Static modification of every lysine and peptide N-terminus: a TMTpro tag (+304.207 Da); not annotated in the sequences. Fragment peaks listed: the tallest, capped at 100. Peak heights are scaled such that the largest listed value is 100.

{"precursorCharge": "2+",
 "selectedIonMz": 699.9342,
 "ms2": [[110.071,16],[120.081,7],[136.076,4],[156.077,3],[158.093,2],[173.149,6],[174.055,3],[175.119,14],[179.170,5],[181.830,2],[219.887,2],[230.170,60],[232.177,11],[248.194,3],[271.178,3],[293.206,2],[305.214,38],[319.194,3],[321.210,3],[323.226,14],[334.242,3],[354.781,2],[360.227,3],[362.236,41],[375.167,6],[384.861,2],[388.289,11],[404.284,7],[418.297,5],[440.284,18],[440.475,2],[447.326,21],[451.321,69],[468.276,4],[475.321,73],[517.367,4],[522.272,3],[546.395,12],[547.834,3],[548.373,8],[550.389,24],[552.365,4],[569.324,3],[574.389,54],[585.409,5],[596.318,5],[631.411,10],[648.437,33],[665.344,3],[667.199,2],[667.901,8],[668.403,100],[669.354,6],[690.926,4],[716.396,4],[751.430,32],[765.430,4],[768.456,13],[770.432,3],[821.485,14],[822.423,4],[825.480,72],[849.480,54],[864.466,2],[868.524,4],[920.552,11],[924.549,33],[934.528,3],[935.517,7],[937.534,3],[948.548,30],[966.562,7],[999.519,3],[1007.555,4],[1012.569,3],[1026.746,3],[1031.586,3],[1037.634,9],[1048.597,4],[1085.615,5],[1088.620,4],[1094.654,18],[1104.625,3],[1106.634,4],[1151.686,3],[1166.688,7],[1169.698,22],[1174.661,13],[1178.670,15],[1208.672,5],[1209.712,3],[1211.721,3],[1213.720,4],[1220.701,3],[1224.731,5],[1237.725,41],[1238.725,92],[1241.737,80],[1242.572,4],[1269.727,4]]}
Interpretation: GLVGW[Dioxidation]VK, high
Mods: dioxidation on W5
Chemical formula: C53[13C]14H109N11[15N]4O16
Calculated mass: 1397.8528 Da
Error: +0.8 ppm
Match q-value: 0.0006
Protein: Acylphosphatase-2 (Acyp2, P56375)
Position in protein: 42-48
Observed mass: 1397.854 Da
Matched peaks: cleaved tag 305.214 | a1 334.242 | b1 362.236 | int(VGW[Dioxidation]) 375.167 | a2 447.326 | y1 451.321 | b2 475.321 | a3 546.395 | y2 550.389 | b3 574.389 | b4 631.411 | p-H2O(2+) 690.926 | y3-NH3 751.430 | y3 768.456 | a5 821.485 | y4 825.480 | b5 849.480 | a6 920.552 | y5 924.549 | b6 948.548 | y6 1037.634

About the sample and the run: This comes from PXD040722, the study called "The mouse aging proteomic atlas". Organism: Mus musculus. The peptides result from digestion with trypsin. Source instrument: Orbitrap Fusion Lumos.